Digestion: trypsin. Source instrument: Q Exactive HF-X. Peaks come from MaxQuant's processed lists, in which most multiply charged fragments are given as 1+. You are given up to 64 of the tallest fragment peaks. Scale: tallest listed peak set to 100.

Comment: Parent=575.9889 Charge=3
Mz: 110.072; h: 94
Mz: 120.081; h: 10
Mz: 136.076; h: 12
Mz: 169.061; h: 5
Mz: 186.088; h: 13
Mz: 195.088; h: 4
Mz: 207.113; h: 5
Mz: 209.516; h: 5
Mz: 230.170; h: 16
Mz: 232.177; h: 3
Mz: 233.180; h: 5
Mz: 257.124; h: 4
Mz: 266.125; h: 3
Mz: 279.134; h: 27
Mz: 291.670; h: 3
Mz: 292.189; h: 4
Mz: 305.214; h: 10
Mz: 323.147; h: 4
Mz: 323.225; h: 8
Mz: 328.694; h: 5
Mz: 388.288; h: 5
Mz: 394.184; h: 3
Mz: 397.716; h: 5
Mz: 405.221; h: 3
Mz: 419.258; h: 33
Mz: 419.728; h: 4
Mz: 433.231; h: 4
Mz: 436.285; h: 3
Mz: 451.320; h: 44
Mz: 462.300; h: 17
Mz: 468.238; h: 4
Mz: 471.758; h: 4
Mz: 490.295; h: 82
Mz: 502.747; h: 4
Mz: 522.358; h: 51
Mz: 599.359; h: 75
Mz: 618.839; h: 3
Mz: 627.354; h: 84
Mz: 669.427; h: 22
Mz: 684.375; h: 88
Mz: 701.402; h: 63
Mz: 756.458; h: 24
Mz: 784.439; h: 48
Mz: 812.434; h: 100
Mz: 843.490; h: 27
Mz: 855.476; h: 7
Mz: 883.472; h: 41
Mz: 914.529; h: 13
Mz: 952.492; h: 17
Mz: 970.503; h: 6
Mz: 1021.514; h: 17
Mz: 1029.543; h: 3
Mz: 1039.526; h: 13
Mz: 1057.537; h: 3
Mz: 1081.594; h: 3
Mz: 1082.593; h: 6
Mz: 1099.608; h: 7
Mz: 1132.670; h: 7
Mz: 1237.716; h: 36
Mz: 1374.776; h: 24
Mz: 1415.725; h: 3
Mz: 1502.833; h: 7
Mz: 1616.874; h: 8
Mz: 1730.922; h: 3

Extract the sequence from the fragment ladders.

Precursor record: m/z 575.9889 | charge 3+ | neutral mass 1724.945 Da.

y series read C-terminus first; origin at water plus a proton (19.018):
y1 451.320: +432.302 = K(+304.21)
y2 522.358: +71.038 = A
y3 669.427: +147.069 = F
y4 756.458: +87.031 = S
y5 843.490: +87.032 = S
y6 914.529: +71.039 = A
y8 1099.608: +185.079 = a gap (could be A + N, or G + Q, in either order)
Delta mass, final y ion to intact peptide (MH+): 626.34 = a gap, not read here

Starting from a proton (1.007), the b series reads from the N-terminus:
b1 419.258: +418.251 = N with the terminal +304.21
b2 490.295: +71.037 = A
b3 627.354: +137.059 = H
b4 684.375: +57.021 = G
b5 812.434: +128.059 = Q
b6 883.472: +71.038 = A
b7 970.503: +87.031 = S
b8 1057.537: +87.034 = S
Delta mass, final b ion to full peptide (MH+ minus water): 650.40 = a gap, not read here

(tmtpro)-NAHGQASSFAK(tmtpro) is the matched peptide, and its calculated mass is 1724.946 Da.

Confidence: 99%
Peak annotations: 110.072 (immonium H) | 120.081 (immonium F) | 186.088 (internal GQ) | 195.088 (internal HG) | 257.124 (internal GQA) | 266.125 (internal AHG) | 305.214 (intact tag) | 323.147 (internal HGQ) | 394.184 (internal AHGQ) | 397.716 (b5-H2O++) | 419.258 (b1) | 433.231 (b6-H2O++) | 451.320 (y1) | 462.300 (a2) | 490.295 (b2) | 522.358 (y2) | 599.359 (a3) | 618.839 (y9++) | 627.354 (b3) | 669.427 (y3) | 684.375 (b4) | 756.458 (y4) | 784.439 (a5) | 812.434 (b5) | 843.490 (y5) | 855.476 (a6) | 883.472 (b6) | 914.529 (y6) | 952.492 (b7-H2O) | 970.503 (b7) | 1029.543 (a8) | 1039.526 (b8-H2O) | 1057.537 (b8) | 1081.594 (y8-H2O) | 1099.608 (y8)